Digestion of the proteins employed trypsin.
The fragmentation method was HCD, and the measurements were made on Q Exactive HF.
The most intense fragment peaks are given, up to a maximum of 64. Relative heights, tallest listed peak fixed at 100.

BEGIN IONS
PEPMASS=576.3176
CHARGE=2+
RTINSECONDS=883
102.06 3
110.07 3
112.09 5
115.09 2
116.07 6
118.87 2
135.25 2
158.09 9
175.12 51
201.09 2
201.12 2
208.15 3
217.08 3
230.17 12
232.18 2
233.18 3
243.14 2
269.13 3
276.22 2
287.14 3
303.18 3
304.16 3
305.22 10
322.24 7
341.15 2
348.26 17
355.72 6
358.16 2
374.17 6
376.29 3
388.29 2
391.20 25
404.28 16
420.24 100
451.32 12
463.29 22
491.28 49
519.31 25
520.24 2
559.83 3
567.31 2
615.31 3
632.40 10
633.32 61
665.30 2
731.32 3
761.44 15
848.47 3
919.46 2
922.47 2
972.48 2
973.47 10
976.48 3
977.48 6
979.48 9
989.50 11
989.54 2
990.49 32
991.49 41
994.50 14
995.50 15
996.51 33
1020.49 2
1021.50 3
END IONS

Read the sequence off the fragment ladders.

Given a precursor m/z of 576.3176 and a charge of 2+, the neutral mass equals 1150.621 Da.

Starting from water plus a proton (19.018), the y series reads from the C-terminus:
y1 175.12: +156.10 = R
y2 304.16: +129.04 = E
y3 391.20: +87.04 = S
y4 520.24: +129.04 = E
y5 633.32: +113.08 = L/I
Last y -> MH+ (whole peptide): 518.31 = tentatively D + V, after taking off the terminal +304.21, order unknown

We read the b series from the N-terminus, starting from a proton (1.007):
b1 404.28: +403.27 = V with the terminal +304.21
b2 519.31: +115.03 = D
b3 632.40: +113.09 = L/I
b4 761.44: +129.04 = E
b5 848.47: +87.03 = S
Going from the last b ion to the whole peptide (MH+ minus water): 285.15 = tentatively E + R, or V + W, order unknown

(+304.21)-VDLESER is the matched peptide, and its calculated mass is 1150.615 Da. Telling L from I takes more than these masses.

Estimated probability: 99%
Ion assignments:
| m/z | ion |
|---|---|
| 102.06 | imm E |
| 112.09 | imm R-NH3 |
| 158.09 | y1-NH3 |
| 175.12 | y1 |
| 287.14 | y2-NH3 |
| 304.16 | y2 |
| 305.22 | cleaved tag |
| 358.16 | int(DLE) |
| 374.17 | y3-NH3 |
| 376.29 | a1 |
| 391.20 | y3 |
| 404.28 | b1 |
| 519.31 | b2 |
| 520.24 | y4 |
| 567.31 | parent-H2O++ |
| 615.31 | y5-H2O |
| 632.40 | b3 |
| 633.32 | y5 |
| 731.32 | y6-NH3 |
| 761.44 | b4 |
| 848.47 | b5 |